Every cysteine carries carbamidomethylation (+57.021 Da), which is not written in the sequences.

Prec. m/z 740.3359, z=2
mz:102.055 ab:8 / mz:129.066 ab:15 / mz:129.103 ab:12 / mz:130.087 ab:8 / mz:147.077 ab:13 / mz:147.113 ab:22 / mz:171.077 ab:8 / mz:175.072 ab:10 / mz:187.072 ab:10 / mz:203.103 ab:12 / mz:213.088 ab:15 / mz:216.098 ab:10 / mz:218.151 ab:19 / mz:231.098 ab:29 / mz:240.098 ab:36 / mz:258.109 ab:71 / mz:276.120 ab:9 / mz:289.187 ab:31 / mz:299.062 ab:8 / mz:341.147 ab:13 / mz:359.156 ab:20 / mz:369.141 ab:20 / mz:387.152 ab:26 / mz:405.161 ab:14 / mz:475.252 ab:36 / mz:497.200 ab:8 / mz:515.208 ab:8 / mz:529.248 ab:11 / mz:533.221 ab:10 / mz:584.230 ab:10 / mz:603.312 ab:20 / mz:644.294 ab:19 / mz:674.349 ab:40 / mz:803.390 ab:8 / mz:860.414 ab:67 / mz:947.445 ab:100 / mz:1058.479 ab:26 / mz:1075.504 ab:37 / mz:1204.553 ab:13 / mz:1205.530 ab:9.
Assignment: SSTEQSGEAQGEAAK
Probability correct: 0.99
PTMs: none | Monoisotopic mass: 1478.6485 Da | Cleavages seen: 12 of 14 | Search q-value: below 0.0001 | Species: Mus musculus | Order not shown by the fragments: G11-E12
Peak labels:
y1: 147.113
y2: 218.151
y3: 289.187
y5: 475.252
y6: 603.312
y7: 674.349
y8: 803.390
y9: 860.414
y10: 947.445
y11: 1075.504
y12: 1204.553
b2: 175.072
b3: 276.120
b4: 405.161
b5: 533.221
y1-H2O: 129.103
y1-NH3: 130.087
y11-NH3: 1058.479
y11-H2O²⁺: 529.248
y13-H2O²⁺: 644.294
b3-H2O: 258.109
b4-H2O: 387.152
b5-H2O: 515.208
a2: 147.077
internal GE: 187.072
internal TE-CO: 203.103
internal TE-H2O: 213.088
internal QS: 216.098
internal TE: 231.098
internal TEQ-H2O: 341.147
internal TEQ: 359.156
imm(E): 102.055

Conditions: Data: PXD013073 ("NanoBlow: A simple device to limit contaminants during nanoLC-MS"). Biological source: Mus musculus. Experimental condition: material: brain tryptic digest; dose: 100 ng peptide injected. Proteins were proteolysed with trypsin. Fragmentation: HCD; instrument: Q Exactive.